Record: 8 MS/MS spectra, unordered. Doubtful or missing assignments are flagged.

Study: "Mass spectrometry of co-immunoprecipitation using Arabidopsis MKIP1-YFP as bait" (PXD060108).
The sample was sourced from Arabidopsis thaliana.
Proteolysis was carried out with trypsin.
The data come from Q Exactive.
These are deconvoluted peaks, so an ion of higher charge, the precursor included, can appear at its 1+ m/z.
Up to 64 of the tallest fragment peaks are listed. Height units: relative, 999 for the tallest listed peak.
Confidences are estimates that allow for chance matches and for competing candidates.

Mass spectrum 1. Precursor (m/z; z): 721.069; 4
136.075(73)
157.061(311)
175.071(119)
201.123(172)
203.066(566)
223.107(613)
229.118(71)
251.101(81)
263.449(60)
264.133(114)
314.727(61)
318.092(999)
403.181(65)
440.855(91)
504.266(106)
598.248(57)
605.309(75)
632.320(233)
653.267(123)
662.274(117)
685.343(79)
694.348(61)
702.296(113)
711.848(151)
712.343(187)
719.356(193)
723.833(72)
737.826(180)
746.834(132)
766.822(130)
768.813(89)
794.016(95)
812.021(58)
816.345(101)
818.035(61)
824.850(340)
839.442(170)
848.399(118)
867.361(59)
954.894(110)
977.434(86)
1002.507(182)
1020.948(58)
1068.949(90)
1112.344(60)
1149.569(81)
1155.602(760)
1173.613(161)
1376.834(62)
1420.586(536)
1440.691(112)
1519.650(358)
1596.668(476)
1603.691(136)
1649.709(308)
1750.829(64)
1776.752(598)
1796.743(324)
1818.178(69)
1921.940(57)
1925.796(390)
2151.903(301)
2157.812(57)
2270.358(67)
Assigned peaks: 504.266 is y4, 605.309 is y5, 719.356 is y6, 848.399 is y7, 977.434 is y8, 1796.743 is y15, 1925.796 is y16, 203.066 is b2, 318.092 is b3, 1420.586 is b14, 1519.650 is b15, 1776.752 is b17, 954.894 is y16-NH3^2, 598.248 is b7-H2O, 175.071 is a2
Potential peptides:
  SDDLAGGLNIEAEPVEQQEENTKDEL + a calcium ion in place of two protons (+37.947 Da) (site open), tentative
Observed mass: 2880.247 Da

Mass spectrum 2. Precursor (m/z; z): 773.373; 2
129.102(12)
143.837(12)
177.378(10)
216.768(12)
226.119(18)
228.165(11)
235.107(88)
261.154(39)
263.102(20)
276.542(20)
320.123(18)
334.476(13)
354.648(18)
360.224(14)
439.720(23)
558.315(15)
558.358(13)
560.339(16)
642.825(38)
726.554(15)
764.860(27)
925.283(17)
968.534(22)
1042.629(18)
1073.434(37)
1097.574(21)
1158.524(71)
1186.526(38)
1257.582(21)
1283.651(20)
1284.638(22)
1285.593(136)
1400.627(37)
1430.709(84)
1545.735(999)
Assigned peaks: 261.154 is y2, 360.224 is y3, 560.339 is y5, 1097.574 is y10, 1283.651 is y12, 1430.709 is y13, 263.102 is b2, 320.123 is b3, 1073.434 is b10, 1186.526 is b11, 1285.593 is b12, 129.102 is y1-H2O, 235.107 is a2, 1158.524 is a11, 764.860 is p-NH3^2, 1545.735 is p
Potential peptides:
  DFGEETTALSIVNK with a sodium ion in place of a proton (+21.982 Da) (unlocalised), fairly confident
Observed mass: 1544.731 Da

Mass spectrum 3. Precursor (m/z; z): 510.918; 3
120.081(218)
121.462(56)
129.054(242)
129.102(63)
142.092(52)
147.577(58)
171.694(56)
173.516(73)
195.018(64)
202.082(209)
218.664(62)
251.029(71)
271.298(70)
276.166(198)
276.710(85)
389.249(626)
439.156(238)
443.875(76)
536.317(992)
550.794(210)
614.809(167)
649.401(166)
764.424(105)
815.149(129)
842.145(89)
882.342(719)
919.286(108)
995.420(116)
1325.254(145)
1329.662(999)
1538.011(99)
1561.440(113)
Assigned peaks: 276.166 is y2, 389.249 is y3, 536.317 is y4, 649.401 is y5, 764.424 is y6, 614.809 is y10^2, 1329.662 is y11, 202.082 is b2, 882.342 is b8, 995.420 is b9, 120.081 is imm F
Potential peptides:
  SNTEAELDLFLTR plus a sodium ion in place of a proton (+21.982 Da), site not determined, fairly confident
Observed mass: 1529.732 Da

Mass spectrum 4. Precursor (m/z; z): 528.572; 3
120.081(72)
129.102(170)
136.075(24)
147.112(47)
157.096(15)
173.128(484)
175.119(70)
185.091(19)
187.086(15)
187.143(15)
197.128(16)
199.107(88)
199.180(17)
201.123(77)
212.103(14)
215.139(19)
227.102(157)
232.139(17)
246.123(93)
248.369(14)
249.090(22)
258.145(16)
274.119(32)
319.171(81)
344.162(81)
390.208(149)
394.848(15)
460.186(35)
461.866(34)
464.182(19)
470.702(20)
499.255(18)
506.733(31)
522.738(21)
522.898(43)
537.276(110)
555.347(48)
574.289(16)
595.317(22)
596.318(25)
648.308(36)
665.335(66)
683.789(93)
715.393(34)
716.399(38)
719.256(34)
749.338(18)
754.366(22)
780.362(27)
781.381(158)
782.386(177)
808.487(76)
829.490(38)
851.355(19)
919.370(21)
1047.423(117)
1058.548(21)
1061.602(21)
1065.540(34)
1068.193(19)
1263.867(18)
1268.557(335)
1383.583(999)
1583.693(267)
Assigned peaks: 175.119 is y1, 232.139 is y2, 319.171 is y3, 390.208 is y4, 537.276 is y5, 665.335 is y6, 780.362 is y7, 522.738 is y9^2, 1268.557 is y11, 1383.583 is y12, 461.866 is y12^3, 201.123 is b2, 919.370 is b8, 460.186 is b8^2, 1047.423 is b9, 648.308 is y6-NH3, 683.789 is y12-NH3^2, 173.128 is a2, 522.898 is p-NH3^3, 1583.693 is p, 120.081 is imm F
Potential peptides:
  SLDSHIEDQFASGR and a sodium ion in place of a proton (+21.982 Da), position not fixed by the fragments, fairly confident
Observed mass: 1582.694 Da

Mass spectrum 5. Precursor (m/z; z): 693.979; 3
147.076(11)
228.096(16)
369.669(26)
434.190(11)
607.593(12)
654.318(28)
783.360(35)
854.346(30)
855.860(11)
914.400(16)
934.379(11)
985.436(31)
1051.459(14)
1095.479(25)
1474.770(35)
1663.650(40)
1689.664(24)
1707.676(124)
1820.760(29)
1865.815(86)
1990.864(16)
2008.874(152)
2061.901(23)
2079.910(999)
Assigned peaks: 147.076 is y2, 1095.479 is y10, 1865.815 is y17, 654.318 is b6, 783.360 is b7, 914.400 is b8, 985.436 is b9, 1707.676 is b15, 854.346 is b15^2, 1820.760 is b16, 1990.864 is b18, 1689.664 is b15-H2O, 2079.910 is p
Potential peptides:
  VDRPADEMAVEEPTEIIGA, carrying a calcium ion in place of two protons (+37.947 Da) at an undetermined site, fairly confident
Observed mass: 2078.915 Da

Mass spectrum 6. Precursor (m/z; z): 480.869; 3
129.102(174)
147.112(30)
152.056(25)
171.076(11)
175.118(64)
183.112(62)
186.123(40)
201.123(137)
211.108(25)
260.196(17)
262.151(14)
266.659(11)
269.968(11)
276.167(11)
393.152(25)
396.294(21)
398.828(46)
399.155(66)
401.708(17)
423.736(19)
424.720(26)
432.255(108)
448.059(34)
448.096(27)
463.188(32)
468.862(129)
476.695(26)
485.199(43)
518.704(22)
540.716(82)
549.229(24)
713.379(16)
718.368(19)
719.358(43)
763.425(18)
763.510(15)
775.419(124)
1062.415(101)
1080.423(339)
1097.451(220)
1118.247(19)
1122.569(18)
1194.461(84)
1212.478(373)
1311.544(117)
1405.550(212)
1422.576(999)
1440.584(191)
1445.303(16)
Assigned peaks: 175.118 is y1, 276.167 is y2, 432.255 is y4, 401.708 is y8^2, 485.199 is y9^2, 1097.451 is y10, 549.229 is y10^2, 1212.478 is y11, 1311.544 is y12, 1080.423 is y10-NH3, 540.716 is y10-NH3^2, 1194.461 is y11-H2O, 211.108 is b2-H2O, 201.123 is a2, 1440.584 is p
Potential peptides:
  EVDQEPSGEGVTR + a calcium ion in place of two protons (+37.947 Da) (site open), fairly confident
Observed mass: 1439.585 Da

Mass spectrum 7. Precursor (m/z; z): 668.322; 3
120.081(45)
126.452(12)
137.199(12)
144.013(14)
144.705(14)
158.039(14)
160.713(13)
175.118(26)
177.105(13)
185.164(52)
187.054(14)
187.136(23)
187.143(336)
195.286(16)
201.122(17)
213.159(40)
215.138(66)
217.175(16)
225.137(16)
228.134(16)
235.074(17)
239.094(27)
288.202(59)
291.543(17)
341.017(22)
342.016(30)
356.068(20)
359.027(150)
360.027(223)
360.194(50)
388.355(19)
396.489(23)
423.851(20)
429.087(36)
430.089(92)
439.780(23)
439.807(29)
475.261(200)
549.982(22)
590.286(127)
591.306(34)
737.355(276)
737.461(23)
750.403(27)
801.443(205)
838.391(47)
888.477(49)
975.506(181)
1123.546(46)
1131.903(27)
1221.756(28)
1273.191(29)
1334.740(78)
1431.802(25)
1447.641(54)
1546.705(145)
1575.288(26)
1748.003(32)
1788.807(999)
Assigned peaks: 175.118 is y1, 475.261 is y4, 590.286 is y5, 737.355 is y6, 1447.641 is y13, 1546.705 is y14, 1788.807 is y16, 215.138 is b2, 187.143 is a2, 228.134 is internal-IN, 120.081 is imm F
Potential peptides:
  TINQVQETGSSVFDATQR with a sodium ion in place of a proton (+21.982 Da) (unlocalised), tentative
Observed mass: 2001.944 Da

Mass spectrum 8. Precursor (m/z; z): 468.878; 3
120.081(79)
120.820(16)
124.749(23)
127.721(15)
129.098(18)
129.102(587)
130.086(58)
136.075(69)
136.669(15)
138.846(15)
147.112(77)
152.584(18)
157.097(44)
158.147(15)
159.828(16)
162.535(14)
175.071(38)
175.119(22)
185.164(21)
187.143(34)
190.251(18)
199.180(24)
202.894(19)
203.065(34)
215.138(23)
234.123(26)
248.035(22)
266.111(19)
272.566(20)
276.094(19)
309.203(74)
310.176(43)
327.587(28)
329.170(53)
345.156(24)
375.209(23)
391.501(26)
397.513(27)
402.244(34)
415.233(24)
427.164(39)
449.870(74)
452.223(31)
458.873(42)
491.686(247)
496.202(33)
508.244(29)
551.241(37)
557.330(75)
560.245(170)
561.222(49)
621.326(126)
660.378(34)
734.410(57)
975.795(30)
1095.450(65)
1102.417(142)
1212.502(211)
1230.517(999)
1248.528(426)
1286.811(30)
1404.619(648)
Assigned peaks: no ion series assigned
Potential peptides: unknown
Observed mass: 1403.612 Da